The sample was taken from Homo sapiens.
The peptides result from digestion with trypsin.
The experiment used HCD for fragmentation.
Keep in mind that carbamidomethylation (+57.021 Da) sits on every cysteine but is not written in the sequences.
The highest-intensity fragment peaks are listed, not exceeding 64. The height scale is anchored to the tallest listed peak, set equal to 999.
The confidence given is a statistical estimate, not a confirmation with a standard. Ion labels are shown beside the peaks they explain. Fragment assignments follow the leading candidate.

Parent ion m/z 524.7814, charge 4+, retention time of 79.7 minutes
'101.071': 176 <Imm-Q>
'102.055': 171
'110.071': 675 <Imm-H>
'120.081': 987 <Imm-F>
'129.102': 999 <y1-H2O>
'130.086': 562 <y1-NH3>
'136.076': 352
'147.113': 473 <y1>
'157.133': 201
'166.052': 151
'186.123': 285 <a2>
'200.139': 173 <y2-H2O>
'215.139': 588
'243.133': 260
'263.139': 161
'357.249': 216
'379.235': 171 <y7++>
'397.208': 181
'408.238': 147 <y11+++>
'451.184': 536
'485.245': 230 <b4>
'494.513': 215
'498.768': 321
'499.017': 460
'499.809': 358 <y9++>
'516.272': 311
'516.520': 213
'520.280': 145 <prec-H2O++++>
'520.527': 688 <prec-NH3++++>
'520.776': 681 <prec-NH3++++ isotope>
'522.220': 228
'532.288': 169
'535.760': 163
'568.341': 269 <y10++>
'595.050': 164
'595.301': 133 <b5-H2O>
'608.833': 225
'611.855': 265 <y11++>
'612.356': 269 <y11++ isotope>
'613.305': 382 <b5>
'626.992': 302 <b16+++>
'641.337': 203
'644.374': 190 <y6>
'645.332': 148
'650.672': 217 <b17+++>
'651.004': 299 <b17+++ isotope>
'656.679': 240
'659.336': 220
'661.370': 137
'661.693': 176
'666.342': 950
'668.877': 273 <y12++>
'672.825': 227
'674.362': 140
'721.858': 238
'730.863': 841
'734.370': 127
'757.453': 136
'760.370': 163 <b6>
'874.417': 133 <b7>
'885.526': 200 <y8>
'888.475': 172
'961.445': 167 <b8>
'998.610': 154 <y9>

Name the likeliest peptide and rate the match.
1. NVRDQFNSHIQLVRNGAK (secure, 99%)

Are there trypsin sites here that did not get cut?
Missed sites: 2, after R3 and R14.

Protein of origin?
RING finger protein 214 (RNF214, Q8ND24), residues 410 to 427.